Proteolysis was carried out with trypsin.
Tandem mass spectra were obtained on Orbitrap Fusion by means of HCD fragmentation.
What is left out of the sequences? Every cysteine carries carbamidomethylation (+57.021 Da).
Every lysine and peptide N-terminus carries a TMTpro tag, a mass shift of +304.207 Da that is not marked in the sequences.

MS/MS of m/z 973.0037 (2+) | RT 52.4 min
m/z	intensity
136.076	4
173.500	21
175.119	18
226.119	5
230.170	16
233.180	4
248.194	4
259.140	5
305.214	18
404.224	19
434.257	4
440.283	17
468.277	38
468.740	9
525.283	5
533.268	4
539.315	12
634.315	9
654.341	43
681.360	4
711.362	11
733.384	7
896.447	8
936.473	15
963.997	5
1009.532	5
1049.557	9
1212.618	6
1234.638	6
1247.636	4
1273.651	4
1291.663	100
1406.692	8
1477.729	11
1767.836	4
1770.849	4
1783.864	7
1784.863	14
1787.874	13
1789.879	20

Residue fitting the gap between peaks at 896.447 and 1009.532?
Difference 113.085, in line with leucine or isoleucine (L/I) (residue mass 113.084).

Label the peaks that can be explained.
175.119 [y1 +R] | 404.224 [y3 +QT] | 533.268 [y4 +E] | 634.315 [y5 +T] | 733.384 [y6 +V] | 896.447 [y7 +Y] | 1009.532 [y8 +L] | 1234.638 [y10 +PQ] | 1291.663 [y11 +G] | 1406.692 [y12 +D] | 1477.729 [y13 +A] | 468.277 [b1 +Y] | 539.315 [b2 +A] | 654.341 [b3 +D] | 711.362 [b4 +G] | 936.473 [b6 +PQ] | 1049.557 [b7 +L] | 1212.618 [b8 +Y] | 259.140 [y2-NH3] | 1273.651 [y11-H2O] | 440.283 [a1] | 963.997 [precursor-H2O²⁺] | 226.119 [PQ internal] | 136.076 [immonium Y] | 305.214 [whole tag]

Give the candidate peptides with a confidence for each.
YADGPQLYVTEQTR
Assignment confidence: 99%

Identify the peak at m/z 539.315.
m/z 539.315 is labelled b2, which refers to the first 2 residues (YA), charge 1+.

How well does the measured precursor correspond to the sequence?
Calculated m/z 973.0029 implies an error of +0.8 ppm.

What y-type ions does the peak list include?
y1, y3, y4, y5, y6, y7, y8, y10, y11, y12 and y13.